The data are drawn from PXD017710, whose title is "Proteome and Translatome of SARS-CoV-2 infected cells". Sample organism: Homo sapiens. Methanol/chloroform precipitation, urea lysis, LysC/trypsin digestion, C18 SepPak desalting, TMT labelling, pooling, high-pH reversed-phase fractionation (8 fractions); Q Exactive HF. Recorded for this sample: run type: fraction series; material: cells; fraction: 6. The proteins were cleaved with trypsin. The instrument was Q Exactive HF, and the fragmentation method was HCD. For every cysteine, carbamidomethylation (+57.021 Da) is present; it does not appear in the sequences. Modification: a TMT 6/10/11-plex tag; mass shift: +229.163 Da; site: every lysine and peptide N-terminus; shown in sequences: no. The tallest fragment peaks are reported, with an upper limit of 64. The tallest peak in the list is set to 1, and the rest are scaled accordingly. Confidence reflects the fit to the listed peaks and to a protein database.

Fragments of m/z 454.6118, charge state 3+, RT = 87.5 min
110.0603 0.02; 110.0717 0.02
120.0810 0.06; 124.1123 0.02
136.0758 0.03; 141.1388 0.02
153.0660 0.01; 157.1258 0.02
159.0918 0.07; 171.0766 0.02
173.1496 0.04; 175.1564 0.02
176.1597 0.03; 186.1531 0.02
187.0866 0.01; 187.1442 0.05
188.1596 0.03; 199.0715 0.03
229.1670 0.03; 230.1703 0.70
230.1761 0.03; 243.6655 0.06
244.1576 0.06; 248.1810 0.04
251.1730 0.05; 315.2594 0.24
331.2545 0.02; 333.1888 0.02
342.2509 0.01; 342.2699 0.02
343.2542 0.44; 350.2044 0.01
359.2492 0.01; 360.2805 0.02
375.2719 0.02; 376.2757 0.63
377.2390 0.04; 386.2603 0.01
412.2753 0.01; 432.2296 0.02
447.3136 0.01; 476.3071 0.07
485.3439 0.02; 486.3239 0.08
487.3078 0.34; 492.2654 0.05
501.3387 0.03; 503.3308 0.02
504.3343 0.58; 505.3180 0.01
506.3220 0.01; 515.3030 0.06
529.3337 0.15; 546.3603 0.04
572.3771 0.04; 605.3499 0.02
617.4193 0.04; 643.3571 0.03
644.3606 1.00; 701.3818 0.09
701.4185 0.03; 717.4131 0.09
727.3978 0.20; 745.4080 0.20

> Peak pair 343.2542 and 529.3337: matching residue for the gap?
Measured gap 186.0795 versus residue mass 186.0793: a match to tryptophan (W).

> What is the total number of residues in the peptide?
Peptide length = 7 residues.

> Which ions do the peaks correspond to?
b3+ at 644.3606, cleaved tag at 230.1703, y1+ at 376.2757, y2+ at 504.3343, b1+ at 343.2542, y2-NH3+ at 487.3078, a1+ at 315.2594, b4-H2O+ at 727.3978, b4+ at 745.4080, b2+ at 529.3337, a4+ at 717.4131, y2-H2O+ at 486.3239, imm W at 159.0918, y2-NH3++ at 244.1576, y3+ at 617.4193, a2+ at 501.3387, y1-NH3+ at 359.2492

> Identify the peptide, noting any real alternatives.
{"IWDTLQK": "confident"}

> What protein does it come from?
Leucine-rich PPR motif-containing protein, mitochondrial (LRPPRC, P42704), residues 149 to 155.

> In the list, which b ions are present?
b1, b2, b3 and b4.

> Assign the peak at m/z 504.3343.
The ion observed at m/z 504.3343 is y2+. It represents the last 2 residues (QK), charge 1+.

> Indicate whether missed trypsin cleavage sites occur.
No missed sites.